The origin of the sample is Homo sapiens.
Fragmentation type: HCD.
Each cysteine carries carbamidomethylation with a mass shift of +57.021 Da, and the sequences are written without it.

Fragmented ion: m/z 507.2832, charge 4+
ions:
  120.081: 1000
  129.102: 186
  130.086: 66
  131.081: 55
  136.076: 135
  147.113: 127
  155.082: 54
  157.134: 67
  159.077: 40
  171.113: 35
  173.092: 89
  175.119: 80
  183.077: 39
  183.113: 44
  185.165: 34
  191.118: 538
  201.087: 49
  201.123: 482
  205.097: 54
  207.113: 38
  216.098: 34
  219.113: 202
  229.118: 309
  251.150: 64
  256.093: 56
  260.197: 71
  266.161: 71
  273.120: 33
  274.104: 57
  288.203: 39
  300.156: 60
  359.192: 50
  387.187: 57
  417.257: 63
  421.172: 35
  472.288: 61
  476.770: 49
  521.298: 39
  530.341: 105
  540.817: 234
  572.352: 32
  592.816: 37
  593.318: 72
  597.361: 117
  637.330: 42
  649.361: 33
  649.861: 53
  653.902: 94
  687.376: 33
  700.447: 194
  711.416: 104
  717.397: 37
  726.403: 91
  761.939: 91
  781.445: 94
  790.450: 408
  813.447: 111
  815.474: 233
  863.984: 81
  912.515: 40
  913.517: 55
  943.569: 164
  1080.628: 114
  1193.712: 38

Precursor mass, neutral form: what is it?
Result 2025.104 Da; calc: (m/z − 1.00728) × 4.

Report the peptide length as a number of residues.
Number of residues: 18.

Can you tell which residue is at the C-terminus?
That is lysine (K).

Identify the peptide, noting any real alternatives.
VEAFGTDILHKDGIINRK, confident, 99%

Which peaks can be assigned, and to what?
y1: 147.113
y3: 417.257
y4: 530.341
y6: 700.447
y7: 815.474
y8: 943.569
y8^2+: 472.288
y9: 1080.628
y9^2+: 540.817
y10: 1193.712
y10^2+: 597.361
y11^2+: 653.902
y12^2+: 711.416
y13^2+: 761.939
y14^2+: 790.450
y15^2+: 863.984
b2: 229.118
b3: 300.156
y1-H2O: 129.102
y1-NH3: 130.086
y14-H2O^2+: 781.445
a2: 201.123
int GT-CO: 131.081
int GT: 159.077
int GI: 171.113
int EA-CO: 173.092
int EA-H2O: 183.077
int AF-CO: 191.118
int EA: 201.087
int FG: 205.097
int AF: 219.113
int LH: 251.150
int GTD-H2O: 256.093
int HK: 266.161
int GTD: 274.104
int GTDI: 387.187
int FGTD: 421.172
Imm-F: 120.081

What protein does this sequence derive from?
Bifunctional coenzyme A synthase (COASY, Q13057), residues 407 to 424.

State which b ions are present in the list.
b2 and b3.

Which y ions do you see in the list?
y1, y3, y4, y6, y7, y8, y9, y10, y11, y12, y13, y14 and y15.